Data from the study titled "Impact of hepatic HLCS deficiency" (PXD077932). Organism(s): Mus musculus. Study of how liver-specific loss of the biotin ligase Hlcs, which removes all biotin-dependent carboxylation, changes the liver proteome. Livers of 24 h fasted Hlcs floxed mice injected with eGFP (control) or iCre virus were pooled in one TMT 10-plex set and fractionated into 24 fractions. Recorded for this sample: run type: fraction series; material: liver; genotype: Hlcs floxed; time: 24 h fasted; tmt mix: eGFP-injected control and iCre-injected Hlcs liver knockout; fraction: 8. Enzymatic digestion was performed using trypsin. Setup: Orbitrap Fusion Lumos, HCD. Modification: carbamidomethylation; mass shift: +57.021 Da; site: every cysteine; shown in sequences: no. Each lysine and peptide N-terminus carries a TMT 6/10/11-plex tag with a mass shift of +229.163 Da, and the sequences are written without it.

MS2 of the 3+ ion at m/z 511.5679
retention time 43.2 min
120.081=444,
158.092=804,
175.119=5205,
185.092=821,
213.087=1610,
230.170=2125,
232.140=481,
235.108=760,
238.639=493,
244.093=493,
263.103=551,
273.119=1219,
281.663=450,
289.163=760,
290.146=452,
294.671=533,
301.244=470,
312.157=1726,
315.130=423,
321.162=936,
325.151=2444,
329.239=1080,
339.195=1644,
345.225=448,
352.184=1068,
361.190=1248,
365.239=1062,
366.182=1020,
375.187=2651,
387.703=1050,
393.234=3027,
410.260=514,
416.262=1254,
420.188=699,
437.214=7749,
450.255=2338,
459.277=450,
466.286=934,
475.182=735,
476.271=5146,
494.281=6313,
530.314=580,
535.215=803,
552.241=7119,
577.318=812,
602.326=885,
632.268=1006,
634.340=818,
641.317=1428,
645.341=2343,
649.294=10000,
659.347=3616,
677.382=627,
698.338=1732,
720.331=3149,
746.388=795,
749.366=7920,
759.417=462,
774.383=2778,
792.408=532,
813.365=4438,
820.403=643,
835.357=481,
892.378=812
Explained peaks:
immonium F	120.081
y1-NH3	158.092
y1	175.119
int(PD-CO)	185.092
int(PD)	213.087
cleaved tag	230.170
int(DF-CO)	235.108
int(GDA)	244.093
int(DF)	263.103
y2-NH3	273.119
y2	290.146
y5^2	325.151
a1	365.239
b1	393.234
y3-NH3	420.188
y3	437.214
a2	466.286
int(PDFD)	475.182
b2-H2O	476.271
b2	494.281
y4-NH3	535.215
y4	552.241
b3-CH4SO	577.318
y5-NH3	632.268
b4-CH4SO	634.340
b3	641.317
y5	649.294
b4	698.338
y6	720.331
b5-CH4SO	749.366
b5	813.365
b6-CH4SO	820.403
y7	835.357
y8	892.378
Peptide candidates: {"YTM[Oxidation]GDAPDFDR": 0.99}
Elemental formula: C63[13C]4H98N15[15N]O23S; Mass error: +0.2 ppm; Backbone bonds with an ion: 10 of 10; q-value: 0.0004; Observed mass: 1531.682 Da
Further peaks fit a co-eluting peptide: VNSDEVGGEALGR [z=3] - y2 232.140, y3 345.225, y4 416.262, b3 530.314, y6 602.326, b4 645.341, y7 659.347, b5 774.383